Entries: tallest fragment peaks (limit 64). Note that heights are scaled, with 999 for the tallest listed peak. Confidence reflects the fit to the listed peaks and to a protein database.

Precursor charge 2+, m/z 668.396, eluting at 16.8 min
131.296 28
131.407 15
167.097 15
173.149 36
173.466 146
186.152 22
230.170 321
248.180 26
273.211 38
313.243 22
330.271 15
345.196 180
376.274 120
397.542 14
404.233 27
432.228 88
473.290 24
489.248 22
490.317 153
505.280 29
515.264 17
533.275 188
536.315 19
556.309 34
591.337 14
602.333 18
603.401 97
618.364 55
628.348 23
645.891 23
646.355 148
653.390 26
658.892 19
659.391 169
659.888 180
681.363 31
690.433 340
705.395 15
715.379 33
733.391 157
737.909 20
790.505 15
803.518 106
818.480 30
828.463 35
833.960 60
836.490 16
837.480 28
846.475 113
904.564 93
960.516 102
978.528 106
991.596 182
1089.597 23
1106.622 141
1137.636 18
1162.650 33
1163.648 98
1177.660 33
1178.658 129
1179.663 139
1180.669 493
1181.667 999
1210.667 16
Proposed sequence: [+229.1629]-DSTISLNK[+229.1629]
Reliability: almost certain, 99%
PTMs: a TMT 6/10/11-plex tag on the N-terminus and a TMT 6/10/11-plex tag on K8; Monoisotopic mass: 1334.7811 Da; Share of listed intensity explained: 51%; Bonds covered: 7 of 7; Protein: LysM domain-containing protein (CTHT_0025200, G0S5W8); Residues: 185-192; Taxon: Chaetomium thermophilum; Residues whose order the peaks leave open: none
Peak annotations: cleaved tag = 230.170; b1 = 345.196; y1 = 376.274; a2 = 404.233; b2 = 432.228; y2-NH3 = 473.290; y2 = 490.317; a3 = 505.280; b3-H2O = 515.264; b3 = 533.275; y3 = 603.401; a4 = 618.364; b4-H2O = 628.348; b4 = 646.355; p-H2O 2+ = 659.391; p-NH3 2+ = 659.888; y4 = 690.433; a5 = 705.395; b5-H2O = 715.379; b5 = 733.391; y5 = 803.518; a6 = 818.480; b6-H2O = 828.463; b6 = 846.475; y6 = 904.564; b7 = 960.516; y7 = 991.596

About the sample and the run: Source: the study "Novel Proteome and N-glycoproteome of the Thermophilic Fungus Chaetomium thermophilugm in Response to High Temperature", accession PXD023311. Source species: Thermochaetoides thermophila. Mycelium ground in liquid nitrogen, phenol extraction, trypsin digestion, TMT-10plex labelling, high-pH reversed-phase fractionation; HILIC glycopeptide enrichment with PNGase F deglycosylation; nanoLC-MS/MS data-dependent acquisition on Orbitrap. Experimental condition: strain: CGMCC 3.17990; material: mycelium; medium: CCM medium; time: 3 days growth; temperature: 30, 50 and 55 °C mixed in one TMT set; fraction: 4. Protein cleavage by trypsin. Mass spectrometer Q Exactive Plus, fragmentation HCD.